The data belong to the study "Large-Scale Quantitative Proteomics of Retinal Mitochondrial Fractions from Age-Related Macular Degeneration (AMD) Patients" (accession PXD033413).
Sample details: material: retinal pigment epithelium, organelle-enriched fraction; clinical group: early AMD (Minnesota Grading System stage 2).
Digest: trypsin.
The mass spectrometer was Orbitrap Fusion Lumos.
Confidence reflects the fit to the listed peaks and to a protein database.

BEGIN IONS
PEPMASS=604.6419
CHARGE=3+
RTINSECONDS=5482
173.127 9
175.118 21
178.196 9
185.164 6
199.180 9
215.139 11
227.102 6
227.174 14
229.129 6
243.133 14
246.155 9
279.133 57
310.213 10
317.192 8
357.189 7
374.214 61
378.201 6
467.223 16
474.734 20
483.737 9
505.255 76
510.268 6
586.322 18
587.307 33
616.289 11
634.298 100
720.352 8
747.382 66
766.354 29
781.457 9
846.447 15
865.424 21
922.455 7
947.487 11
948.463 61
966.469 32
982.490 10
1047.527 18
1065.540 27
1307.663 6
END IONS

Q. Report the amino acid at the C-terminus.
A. Arginine, i.e. R.

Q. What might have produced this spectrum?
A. LDTHPAMVTVLEMGAAR
Estimated probability: 99%

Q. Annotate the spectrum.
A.
- y1, 175.118
- LE-CO internal, 215.139
- y2-NH3, 229.129
- LE internal, 243.133
- y2, 246.155
- y3, 317.192
- y4-NH3, 357.189
- y4, 374.214
- b4, 467.223
- b9-H2O 2+, 474.734
- b9 2+, 483.737
- y5, 505.255
- y6-H2O, 616.289
- y6, 634.298
- y7, 747.382
- b7, 766.354
- y8, 846.447
- b8, 865.424
- y9, 947.487
- b9-H2O, 948.463
- b9, 966.469
- b10-H2O, 1047.527
- b10, 1065.540
- b12, 1307.663

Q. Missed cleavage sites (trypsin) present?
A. None were missed.

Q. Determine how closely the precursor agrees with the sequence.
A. Computed m/z 604.6429, giving -1.7 ppm error.